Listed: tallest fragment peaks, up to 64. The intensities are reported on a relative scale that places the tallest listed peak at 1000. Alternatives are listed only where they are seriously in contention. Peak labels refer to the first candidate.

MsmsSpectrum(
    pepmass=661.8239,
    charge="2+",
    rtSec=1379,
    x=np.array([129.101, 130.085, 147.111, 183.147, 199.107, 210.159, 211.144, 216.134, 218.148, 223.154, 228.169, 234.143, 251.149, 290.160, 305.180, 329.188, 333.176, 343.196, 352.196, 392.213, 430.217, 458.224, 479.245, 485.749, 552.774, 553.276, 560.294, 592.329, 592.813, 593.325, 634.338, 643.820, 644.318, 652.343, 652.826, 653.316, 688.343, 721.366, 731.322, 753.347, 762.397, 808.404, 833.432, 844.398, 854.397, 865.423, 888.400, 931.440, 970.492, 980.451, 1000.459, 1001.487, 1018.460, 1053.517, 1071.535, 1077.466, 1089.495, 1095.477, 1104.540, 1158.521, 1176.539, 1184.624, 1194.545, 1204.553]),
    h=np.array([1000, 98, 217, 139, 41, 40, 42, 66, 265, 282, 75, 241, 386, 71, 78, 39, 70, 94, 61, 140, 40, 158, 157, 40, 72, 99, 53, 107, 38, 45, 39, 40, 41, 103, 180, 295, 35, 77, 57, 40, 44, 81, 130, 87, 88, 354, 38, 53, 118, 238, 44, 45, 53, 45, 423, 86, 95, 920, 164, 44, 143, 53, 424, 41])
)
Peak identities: 147.11 is y1, 234.14 is y2, 305.18 is y3, 392.21 is y4, 479.25 is y5, 592.33 is y6, 721.37 is y7, 808.40 is y8, 865.42 is y9, 980.45 is y10, 1095.48 is y11, 1194.55 is y12, 228.17 is b2, 343.20 is b3, 458.22 is b4, 731.32 is b7, 844.40 is b8, 931.44 is b9, 1018.46 is b10, 1089.50 is b11, 1176.54 is b12, 129.10 is y1-18, 130.09 is y1-17, 216.13 is y2-18, 1077.47 is y11-18, 210.16 is b2-18, 211.14 is b2-17, 1000.46 is b10-18, 1158.52 is b12-18, 652.83 is precursor-18^2+, 653.32 is precursor-17^2+
Best candidate: KVDDGSELSSASK, probability 0.99
Precursor mass error: -2.2 ppm
Observed mass: 1321.633 Da
Likely co-fragmented peptide: HLTHAQSTLDAK, 2+, precursor 661.35. Ions: 218.15 is y2, 251.15 is b2, 333.18 is y3, 352.20 is b3, 560.29 is b5, 634.34 is y6, 762.40 is y7, 833.43 is y8, 970.49 is y9, 1071.54 is y10, 1104.54 is b10, 1184.62 is y11

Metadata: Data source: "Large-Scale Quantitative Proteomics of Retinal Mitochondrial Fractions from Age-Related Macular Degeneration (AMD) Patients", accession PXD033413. Biological source: Homo sapiens. Recorded for this sample: material: retinal pigment epithelium, organelle-enriched fraction; clinical group: no AMD (Minnesota Grading System stage 1). Enzyme used for proteolysis: trypsin. Instrument of acquisition: Orbitrap Fusion Lumos.